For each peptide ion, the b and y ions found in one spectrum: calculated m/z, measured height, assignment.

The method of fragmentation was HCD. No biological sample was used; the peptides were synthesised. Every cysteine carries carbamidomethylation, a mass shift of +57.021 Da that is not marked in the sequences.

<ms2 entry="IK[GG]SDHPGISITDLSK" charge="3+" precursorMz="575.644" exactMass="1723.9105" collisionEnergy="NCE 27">
<mz_values>147.1128 234.1448 347.2289 348.1772 356.2292 396.7036 425.2143 462.2558 481.7563 515.7926 525.2723 558.2882 563.3035 581.8144 584.3220 632.3382 641.8355 676.3876 685.3515 689.8517 695.3471 746.3937 763.4196 789.9097 806.4205 849.4213 876.5037 933.5251 962.5054 1030.5779 1049.5375 1378.6962</mz_values>
<intensity_values>10 14 16 9 5 3 19 3 14 100 8 4 13 2 6 3 2 11 59 29 66 5 39 4 54 2 12 21 3 21 2 2</intensity_values>
<label>"y1" "y2" "y3" "b5²⁺" "b2" "b6²⁺" "b7²⁺" "y4" "b8²⁺" "y10²⁺" "b9²⁺" "b4" "y5" "b10²⁺" "y11²⁺" "b11²⁺" "y12²⁺" "y6" "y13²⁺" "b12²⁺" "b5" "b13²⁺" "y7" "b14²⁺" "y14²⁺" "b7" "y8" "y9" "b8" "y10" "b9" "b12"</label>
</ms2>

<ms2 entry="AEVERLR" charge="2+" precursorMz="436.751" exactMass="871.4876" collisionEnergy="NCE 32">
<mz_values>175.1190 201.0870 287.1770 288.2030 300.1554 336.7112 401.2325 444.3041 573.3467 585.2991 672.4152 698.3832 801.4577</mz_values>
<intensity_values>100 81 5 22 6 92 22 6 15 41 19 10 5</intensity_values>
<label>"y1" "b2" "y4²⁺" "y2" "b3" "y5²⁺" "y6²⁺" "y3" "y4" "b5" "y5" "b6" "y6"</label>
</ms2>

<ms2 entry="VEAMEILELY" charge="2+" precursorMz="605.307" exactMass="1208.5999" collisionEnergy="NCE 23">
<mz_values>182.0812 229.1183 295.1652 424.2078 537.2919 560.2385 673.3225 786.4066 915.4492 1028.5332</mz_values>
<intensity_values>100 7 52 10 21 13 37 20 96 34</intensity_values>
<label>"y1" "b2" "y2" "y3" "y4" "b5" "b6" "b7" "b8" "b9"</label>
</ms2>

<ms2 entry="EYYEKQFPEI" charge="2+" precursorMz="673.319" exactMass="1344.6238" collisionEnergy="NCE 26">
<mz_values>132.1019 261.1445 293.1132 358.1973 456.1765 505.2657 527.2662 543.2505 585.2191 607.7719 608.7979 633.3243 713.3141 761.4192 841.3727 890.4618 988.4411 1053.5251 1085.4939 1214.5364 1216.5885</mz_values>
<intensity_values>16 5 37 100 5 16 8 2 3 2 2 3 3 27 11 25 39 43 2 9 1</intensity_values>
<label>"y1" "y2" "b2" "y3" "b3" "y4" "y8²⁺" "b8²⁺" "b4" "b9²⁺" "y9²⁺" "y5" "b5" "y6" "b6" "y7" "b7" "y8" "b8" "b9" "y9"</label>
</ms2>

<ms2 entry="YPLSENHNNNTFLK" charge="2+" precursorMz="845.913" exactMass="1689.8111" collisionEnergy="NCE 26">
<mz_values>147.1128 260.1969 261.1234 374.2074 407.2653 461.2395 642.7838 659.3127 715.8548 716.3180 764.3812 772.8600 850.4418 987.5007 1101.5436 1230.5862 1317.6182</mz_values>
<intensity_values>10 20 27 10 20 7 10 37 40 30 100 17 20 17 23 10 30</intensity_values>
<label>"y1" "y2" "b2" "b3" "y3" "b4" "b11²⁺" "y11²⁺" "y12²⁺" "b12²⁺" "y13²⁺" "b13²⁺" "y7" "y8" "y9" "y10" "y11"</label>
</ms2>

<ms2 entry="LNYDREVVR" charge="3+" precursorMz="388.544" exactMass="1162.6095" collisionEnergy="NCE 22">
<mz_values>175.1190 228.1343 274.1874 329.7034 373.2558 387.2169 468.7485 525.7700</mz_values>
<intensity_values>2 6 2 4 1 6 60 100</intensity_values>
<label>"y1" "b2" "y2" "y5²⁺" "y3" "y6²⁺" "y7²⁺" "y8²⁺"</label>
</ms2>

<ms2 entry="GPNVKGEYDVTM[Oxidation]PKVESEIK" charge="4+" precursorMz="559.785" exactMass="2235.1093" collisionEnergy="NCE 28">
<mz_values>147.1128 155.0815 248.6475 260.1969 277.1583 341.6796 393.2093 423.2112 465.2687 480.7247 496.2878 518.9288 538.7864 553.3093 589.3103 623.6485 638.8445 682.3519 694.6856 696.3580 704.3825 777.8896 845.4152 870.9216 929.5302 960.4421</mz_values>
<intensity_values>11 19 3 17 2 6 2 3 7 5 10 10 9 4 62 4 51 30 15 100 4 42 4 15 19 10</intensity_values>
<label>"y1" "b2" "b5²⁺" "y2" "b6²⁺" "b7²⁺" "y10³⁺" "b8²⁺" "y8²⁺" "b9²⁺" "b5" "y13³⁺" "y9²⁺" "b6" "y10²⁺" "y16³⁺" "y11²⁺" "b7" "y18³⁺" "y12²⁺" "y6" "y13²⁺" "b8" "y15²⁺" "y8" "b9"</label>
</ms2>

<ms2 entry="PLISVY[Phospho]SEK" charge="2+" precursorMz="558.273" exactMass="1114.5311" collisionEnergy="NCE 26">
<mz_values>147.1128 211.1441 276.1554 324.2282 363.1874 411.2602 453.2044 509.7465 510.3286 606.2171 705.2855 753.3583 792.3175 905.4016 969.4329 1018.4857</mz_values>
<intensity_values>6 80 1 22 3 4 3 1 1 12 11 2 87 100 2 24</intensity_values>
<label>"y1" "b2" "y2" "b3" "y3" "b4" "y7²⁺" "y8²⁺" "b5" "y4" "y5" "b6" "y6" "y7" "b8" "y8"</label>
</ms2>

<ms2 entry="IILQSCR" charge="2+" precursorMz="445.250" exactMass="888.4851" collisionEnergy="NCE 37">
<mz_values>175.1190 227.1754 335.1496 422.1816 550.2402 663.3243 776.4083</mz_values>
<intensity_values>21 16 4 22 33 100 19</intensity_values>
<label>"y1" "b2" "y2" "y3" "y4" "y5" "y6"</label>
</ms2>

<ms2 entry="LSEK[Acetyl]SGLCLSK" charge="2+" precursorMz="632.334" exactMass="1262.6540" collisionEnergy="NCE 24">
<mz_values>147.1128 201.1234 234.1448 330.1660 347.2289 467.7549 500.2715 507.2596 532.2762 575.7922 587.3035 620.3436 644.3250 677.3651 757.4091 764.3971 917.4397 934.5026 1030.5238 1063.5452 1117.5558 1150.5773</mz_values>
<intensity_values>8 15 27 5 9 12 22 27 43 53 6 7 2 41 5 100 6 42 10 33 5 23</intensity_values>
<label>"y1" "b2" "y2" "b3" "y3" "y8²⁺" "b4" "y4" "y9²⁺" "y10²⁺" "b5" "y5" "b6" "y6" "b7" "y7" "b8" "y8" "b9" "y9" "b10" "y10"</label>
</ms2>

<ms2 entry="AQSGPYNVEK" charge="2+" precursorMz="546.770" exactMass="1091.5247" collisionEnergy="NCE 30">
<mz_values>147.1128 200.1030 276.1554 287.1350 375.1951 375.2238 403.7058 489.2667 652.3301 749.3828 806.4043 893.4363</mz_values>
<intensity_values>9 48 5 8 3 1 2 8 2 16 31 100</intensity_values>
<label>"y1" "b2" "y2" "b3" "y6²⁺" "y3" "y7²⁺" "y4" "y5" "y6" "y7" "y8"</label>
</ms2>

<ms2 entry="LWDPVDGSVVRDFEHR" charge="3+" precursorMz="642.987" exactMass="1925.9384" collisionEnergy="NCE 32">
<mz_values>175.1190 300.1707 312.1779 415.1976 588.2889 601.3073 658.8207 703.3158 708.3549 756.8813 814.3948 907.4344 1316.6342</mz_values>
<intensity_values>11 10 11 6 6 28 10 1 7 100 42 8 2</intensity_values>
<label>"y1" "b2" "y2" "b3" "y4" "y10²⁺" "y11²⁺" "y5" "y12²⁺" "y13²⁺" "y14²⁺" "y15²⁺" "y11"</label>
</ms2>

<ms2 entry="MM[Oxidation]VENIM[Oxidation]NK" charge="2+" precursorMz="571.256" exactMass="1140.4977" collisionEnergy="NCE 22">
<mz_values>261.1557 279.0832 378.1516 408.1911 505.7359 507.1942 521.2752 635.3181 764.3607 863.4291 1010.4645</mz_values>
<intensity_values>6 59 18 12 29 6 6 18 41 100 12</intensity_values>
<label>"y2" "b2" "b3" "y3" "y8²⁺" "b4" "y4" "y5" "y6" "y7" "y8"</label>
</ms2>